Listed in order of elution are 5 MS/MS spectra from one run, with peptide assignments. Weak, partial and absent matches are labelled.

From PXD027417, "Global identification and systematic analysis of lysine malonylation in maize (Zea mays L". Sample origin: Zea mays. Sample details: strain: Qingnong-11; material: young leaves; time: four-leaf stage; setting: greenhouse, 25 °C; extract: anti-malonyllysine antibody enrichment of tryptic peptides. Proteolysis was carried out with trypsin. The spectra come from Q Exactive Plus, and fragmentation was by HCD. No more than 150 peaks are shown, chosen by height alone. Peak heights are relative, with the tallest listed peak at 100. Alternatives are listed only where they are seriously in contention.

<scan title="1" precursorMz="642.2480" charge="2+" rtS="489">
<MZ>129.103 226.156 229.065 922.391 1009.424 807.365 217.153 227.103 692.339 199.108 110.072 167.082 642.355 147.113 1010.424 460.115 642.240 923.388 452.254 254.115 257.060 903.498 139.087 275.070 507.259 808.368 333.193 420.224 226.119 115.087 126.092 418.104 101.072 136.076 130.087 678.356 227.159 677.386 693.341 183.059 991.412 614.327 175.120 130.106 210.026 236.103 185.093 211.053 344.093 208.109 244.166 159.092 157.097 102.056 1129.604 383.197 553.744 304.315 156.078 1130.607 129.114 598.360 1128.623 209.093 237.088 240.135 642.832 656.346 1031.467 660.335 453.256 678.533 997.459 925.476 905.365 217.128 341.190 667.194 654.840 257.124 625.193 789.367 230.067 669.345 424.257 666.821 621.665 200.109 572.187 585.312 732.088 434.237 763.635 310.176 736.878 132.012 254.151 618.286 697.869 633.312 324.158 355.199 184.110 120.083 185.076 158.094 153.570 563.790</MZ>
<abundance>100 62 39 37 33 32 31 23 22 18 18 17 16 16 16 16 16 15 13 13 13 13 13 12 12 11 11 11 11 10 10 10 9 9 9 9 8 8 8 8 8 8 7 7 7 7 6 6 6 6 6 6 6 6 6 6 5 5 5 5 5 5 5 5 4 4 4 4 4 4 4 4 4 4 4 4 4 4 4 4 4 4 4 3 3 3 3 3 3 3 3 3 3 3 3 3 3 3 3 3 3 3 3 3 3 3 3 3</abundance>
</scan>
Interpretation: not identified

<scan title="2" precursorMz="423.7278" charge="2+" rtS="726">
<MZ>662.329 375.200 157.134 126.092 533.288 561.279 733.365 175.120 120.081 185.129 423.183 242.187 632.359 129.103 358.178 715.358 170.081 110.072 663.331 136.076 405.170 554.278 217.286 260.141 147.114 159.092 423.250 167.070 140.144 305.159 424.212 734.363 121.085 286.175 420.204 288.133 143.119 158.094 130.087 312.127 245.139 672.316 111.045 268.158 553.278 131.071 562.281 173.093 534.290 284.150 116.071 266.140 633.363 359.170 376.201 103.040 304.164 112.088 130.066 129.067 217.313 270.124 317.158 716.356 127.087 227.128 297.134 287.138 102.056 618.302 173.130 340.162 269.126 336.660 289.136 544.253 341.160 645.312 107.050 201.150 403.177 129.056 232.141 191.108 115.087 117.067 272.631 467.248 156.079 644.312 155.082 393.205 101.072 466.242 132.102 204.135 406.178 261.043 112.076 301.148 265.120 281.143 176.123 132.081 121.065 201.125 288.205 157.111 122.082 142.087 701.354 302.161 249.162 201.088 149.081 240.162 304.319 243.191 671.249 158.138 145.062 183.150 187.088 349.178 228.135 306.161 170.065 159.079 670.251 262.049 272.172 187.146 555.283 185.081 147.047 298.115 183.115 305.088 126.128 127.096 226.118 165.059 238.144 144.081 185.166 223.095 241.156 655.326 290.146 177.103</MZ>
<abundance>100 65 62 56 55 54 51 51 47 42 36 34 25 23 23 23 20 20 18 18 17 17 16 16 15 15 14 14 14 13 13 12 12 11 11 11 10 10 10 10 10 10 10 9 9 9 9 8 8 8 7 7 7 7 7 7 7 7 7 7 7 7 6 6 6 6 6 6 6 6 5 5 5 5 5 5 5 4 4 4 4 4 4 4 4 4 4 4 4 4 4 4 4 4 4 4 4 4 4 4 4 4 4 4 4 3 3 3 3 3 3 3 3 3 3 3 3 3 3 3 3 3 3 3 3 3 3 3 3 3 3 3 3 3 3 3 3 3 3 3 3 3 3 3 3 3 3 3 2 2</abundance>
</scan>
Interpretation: LATWAER (very likely)
Mass error: +1.8 ppm
Intensity explained: 41%
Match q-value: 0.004
Ion assignments: 175.120 y1, 304.164 y2, 375.200 y3, 561.279 y4, 281.143 y4^2+, 662.329 y5, 733.365 y6, 185.129 b2, 286.175 b3, 157.111 y1-H2O, 158.094 y1-NH3, 287.138 y2-NH3, 544.253 y4-NH3, 272.631 y4-NH3^2+, 644.312 y5-H2O, 715.358 y6-H2O, 157.134 a2, 155.082 internal AT-H2O, 173.093 internal AT, 201.088 internal AE, 260.141 internal TW-CO, 270.124 internal TW-H2O, 288.133 internal TW, 341.160 internal ATW-H2O, 359.170 internal ATW, 102.056 immonium E, 112.088 immonium R-NH3, 159.092 immonium W, 158.138 a2 M+1, 176.123 y1 M+1, 289.136 internal TW M+1, 376.201 y3 M+1, 562.281 y4 M+1, 663.331 y5 M+1, 716.356 y6-H2O M+1, 734.363 y6 M+1

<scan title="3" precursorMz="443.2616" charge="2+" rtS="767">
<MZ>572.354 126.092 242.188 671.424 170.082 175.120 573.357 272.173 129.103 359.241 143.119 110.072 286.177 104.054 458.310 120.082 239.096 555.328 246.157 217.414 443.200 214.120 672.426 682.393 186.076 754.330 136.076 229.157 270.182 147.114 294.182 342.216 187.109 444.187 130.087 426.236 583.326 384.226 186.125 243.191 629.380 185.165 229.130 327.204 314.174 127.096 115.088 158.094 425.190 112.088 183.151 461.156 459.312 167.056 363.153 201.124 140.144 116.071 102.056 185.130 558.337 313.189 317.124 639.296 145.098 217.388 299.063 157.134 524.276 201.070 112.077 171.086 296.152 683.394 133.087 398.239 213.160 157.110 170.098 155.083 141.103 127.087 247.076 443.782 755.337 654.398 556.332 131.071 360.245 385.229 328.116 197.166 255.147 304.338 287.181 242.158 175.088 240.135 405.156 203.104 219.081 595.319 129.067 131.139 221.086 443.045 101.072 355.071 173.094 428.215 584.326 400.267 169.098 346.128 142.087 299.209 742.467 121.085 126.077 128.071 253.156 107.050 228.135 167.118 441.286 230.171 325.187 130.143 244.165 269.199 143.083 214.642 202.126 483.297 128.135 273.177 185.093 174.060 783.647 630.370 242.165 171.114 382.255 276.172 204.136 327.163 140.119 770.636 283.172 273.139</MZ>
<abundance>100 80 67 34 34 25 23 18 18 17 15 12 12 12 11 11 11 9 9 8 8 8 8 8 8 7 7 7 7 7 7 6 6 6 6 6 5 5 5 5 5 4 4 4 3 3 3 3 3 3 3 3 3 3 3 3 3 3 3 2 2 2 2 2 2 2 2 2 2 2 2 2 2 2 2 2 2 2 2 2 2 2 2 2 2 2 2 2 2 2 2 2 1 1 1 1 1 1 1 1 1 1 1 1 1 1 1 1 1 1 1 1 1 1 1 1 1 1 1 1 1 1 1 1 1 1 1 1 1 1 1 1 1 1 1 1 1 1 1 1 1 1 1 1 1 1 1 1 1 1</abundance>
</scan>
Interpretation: K[+86.0004]VNVLAR (very likely)
Mass error: +0.8 ppm
Intensity explained: 35%
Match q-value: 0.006
Ion assignments: 175.120 y1, 246.157 y2, 359.241 y3, 458.310 y4, 572.354 y5, 671.424 y6, 314.174 b2, 428.215 b3, 157.110 y1-H2O, 158.094 y1-NH3, 229.130 y2-NH3, 342.216 y3-NH3, 441.286 y4-NH3, 555.328 y5-NH3, 654.398 y6-NH3, 187.109 a1, 286.177 a2, 313.189 internal VNV, 327.204 internal NVL, 398.239 internal NVLA, 112.088 immonium R-NH3, 287.181 a2 M+1, 360.245 y3 M+1, 459.312 y4 M+1, 556.332 y5-NH3 M+1, 573.357 y5 M+1, 672.426 y6 M+1

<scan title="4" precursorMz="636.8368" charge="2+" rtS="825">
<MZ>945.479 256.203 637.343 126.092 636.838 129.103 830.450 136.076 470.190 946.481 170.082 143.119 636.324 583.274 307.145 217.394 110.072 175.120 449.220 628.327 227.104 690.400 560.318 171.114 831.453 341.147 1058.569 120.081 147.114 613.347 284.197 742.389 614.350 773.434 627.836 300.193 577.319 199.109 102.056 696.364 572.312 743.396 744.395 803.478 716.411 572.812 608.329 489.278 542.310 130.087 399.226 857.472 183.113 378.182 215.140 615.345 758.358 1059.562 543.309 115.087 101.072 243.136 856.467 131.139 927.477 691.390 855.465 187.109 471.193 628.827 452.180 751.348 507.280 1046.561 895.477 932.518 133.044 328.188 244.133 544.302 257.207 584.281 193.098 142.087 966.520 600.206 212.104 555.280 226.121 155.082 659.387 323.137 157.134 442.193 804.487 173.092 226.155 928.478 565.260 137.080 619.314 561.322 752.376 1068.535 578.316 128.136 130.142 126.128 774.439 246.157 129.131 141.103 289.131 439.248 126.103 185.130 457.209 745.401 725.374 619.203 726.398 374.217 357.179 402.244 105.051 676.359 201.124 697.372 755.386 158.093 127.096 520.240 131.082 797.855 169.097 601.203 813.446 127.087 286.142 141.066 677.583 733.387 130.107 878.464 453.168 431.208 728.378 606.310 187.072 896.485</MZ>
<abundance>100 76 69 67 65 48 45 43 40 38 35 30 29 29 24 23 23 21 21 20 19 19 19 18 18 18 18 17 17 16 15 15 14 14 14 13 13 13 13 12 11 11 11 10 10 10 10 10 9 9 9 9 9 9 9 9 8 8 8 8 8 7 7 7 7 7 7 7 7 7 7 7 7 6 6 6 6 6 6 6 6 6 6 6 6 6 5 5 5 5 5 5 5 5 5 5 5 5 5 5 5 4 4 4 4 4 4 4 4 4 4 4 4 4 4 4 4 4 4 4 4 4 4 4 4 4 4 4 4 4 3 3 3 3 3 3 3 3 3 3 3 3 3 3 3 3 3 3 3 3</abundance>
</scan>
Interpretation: K[+86.0004]LDGGGVASGGLR (very likely)
Mass error: +9.5 ppm
Intensity explained: 30%
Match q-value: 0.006
Ion assignments: 175.120 y1, 402.244 y4, 489.278 y5, 560.318 y6, 659.387 y7, 716.411 y8, 773.434 y9, 830.450 y10, 945.479 y11, 1058.569 y12, 328.188 b2, 357.179 b7^2+, 158.093 y1-NH3, 542.310 y6-H2O, 927.477 y11-H2O, 187.109 a1, 300.193 a2, 628.327 prec-NH3^2+, 636.838 prec^2+, 286.142 internal LDG, 561.322 y6 M+1, 628.827 prec-NH3^2+ M+1, 637.343 prec^2+ M+1, 774.439 y9 M+1, 831.453 y10 M+1, 928.478 y11-H2O M+1, 946.481 y11 M+1, 1059.562 y12 M+1

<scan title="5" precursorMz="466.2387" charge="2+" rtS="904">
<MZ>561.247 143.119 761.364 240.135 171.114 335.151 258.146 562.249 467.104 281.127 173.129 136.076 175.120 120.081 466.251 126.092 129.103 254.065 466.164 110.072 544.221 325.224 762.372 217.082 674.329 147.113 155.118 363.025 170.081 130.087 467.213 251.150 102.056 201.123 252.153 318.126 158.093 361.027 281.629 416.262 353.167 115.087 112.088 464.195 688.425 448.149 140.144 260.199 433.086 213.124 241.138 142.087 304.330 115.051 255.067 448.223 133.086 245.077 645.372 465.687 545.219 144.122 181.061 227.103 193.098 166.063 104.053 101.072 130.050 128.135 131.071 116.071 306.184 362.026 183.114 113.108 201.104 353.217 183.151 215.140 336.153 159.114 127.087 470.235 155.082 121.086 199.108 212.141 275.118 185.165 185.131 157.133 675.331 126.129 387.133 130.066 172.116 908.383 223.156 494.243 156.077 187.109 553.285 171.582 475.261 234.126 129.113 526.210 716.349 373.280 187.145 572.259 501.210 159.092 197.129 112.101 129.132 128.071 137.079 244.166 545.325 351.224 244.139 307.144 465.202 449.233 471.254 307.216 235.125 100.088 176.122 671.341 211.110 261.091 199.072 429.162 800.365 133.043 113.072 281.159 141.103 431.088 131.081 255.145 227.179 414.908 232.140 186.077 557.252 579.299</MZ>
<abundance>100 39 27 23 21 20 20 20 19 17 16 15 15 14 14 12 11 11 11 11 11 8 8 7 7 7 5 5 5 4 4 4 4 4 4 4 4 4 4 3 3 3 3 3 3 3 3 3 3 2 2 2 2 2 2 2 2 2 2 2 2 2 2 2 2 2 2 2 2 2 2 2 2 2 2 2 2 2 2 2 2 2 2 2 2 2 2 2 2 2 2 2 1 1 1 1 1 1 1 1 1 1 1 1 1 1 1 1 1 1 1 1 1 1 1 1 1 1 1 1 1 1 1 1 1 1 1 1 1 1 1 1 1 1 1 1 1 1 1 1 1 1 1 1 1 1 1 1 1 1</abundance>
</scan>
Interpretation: GLSIPEC[+57.0215]R (very likely)
Mass error: +3.8 ppm
Intensity explained: 55%
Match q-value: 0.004
Ion assignments: 175.120 y1, 335.151 y2, 464.195 y3, 561.247 y4, 281.127 y4^2+, 674.329 y5, 761.364 y6, 171.114 b2, 258.146 b3, 158.093 y1-NH3, 318.126 y2-NH3, 544.221 y4-NH3, 240.135 b3-H2O, 353.217 b4-H2O, 143.119 a2, 173.129 internal LS-CO, 183.114 internal LS-H2O, 199.108 internal PE-CO, 201.123 internal LS, 227.103 internal PE, 387.133 internal PEC[+57.0215], 102.056 immonium E, 112.088 immonium R-NH3, 129.113 immonium R, 133.043 immonium C(cam), 144.122 a2 M+1, 172.116 b2 M+1, 176.122 y1 M+1, 241.138 b3-H2O M+1, 281.629 y4^2+ M+1, 336.153 y2 M+1, 465.202 y3 M+1, 545.219 y4-NH3 M+1, 562.249 y4 M+1, 675.331 y5 M+1, 762.372 y6 M+1